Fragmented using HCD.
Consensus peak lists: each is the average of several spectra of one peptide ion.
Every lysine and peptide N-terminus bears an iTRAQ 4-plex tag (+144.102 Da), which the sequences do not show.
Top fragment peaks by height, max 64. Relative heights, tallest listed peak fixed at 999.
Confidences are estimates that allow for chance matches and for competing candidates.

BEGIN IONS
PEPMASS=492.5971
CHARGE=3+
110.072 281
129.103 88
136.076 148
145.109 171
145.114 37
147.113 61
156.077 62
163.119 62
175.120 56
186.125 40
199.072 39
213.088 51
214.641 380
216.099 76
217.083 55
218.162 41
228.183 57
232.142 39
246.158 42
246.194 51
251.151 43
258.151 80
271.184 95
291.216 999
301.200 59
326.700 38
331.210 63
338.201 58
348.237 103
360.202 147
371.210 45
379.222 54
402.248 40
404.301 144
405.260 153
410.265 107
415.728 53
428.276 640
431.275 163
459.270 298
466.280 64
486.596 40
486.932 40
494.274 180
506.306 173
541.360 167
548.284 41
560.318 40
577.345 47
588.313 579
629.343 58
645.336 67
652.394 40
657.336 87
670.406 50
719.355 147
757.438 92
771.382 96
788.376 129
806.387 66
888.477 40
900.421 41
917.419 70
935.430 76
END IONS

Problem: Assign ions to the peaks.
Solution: 291.216 (y_1); 428.276 (y_2); 588.313 (b_4); 214.641 (y_2²⁺); 459.270 (b_3); 110.072 (imm. H); 145.109 (cleaved tag); 541.360 (y_3); 431.275 (a_3); 360.202 (b_2); 719.355 (b_5); 788.376 (b_6-H2O); 410.265 (y_2-H2O); 271.184 (y_3²⁺); 757.438 (y_5); 935.430 (b_7); 917.419 (b_7-H2O); 806.387 (b_6); 217.083 (SE internal); 379.222 (y_5²⁺); 670.406 (y_4); 251.151 (LH internal); 246.158 (b_1); 218.162 (a_1); 486.932 (p-H2O³⁺ iso1); 560.318 (a_4); 888.477 (y_6); 652.394 (y_4-H2O); 486.596 (p-H2O³⁺); 199.072 (SE-H2O internal); 326.700 (y_4-H2O²⁺)

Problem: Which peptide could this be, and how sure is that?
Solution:
  TNVEMSELHK	99%

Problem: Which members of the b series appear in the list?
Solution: b1, b2, b3, b4, b5, b6 and b7.

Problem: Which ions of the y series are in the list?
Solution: y1, y2, y3, y4, y5 and y6.

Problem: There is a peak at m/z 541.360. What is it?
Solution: m/z 541.360, ion y_3, the last 3 residues (LHK), charge 1+.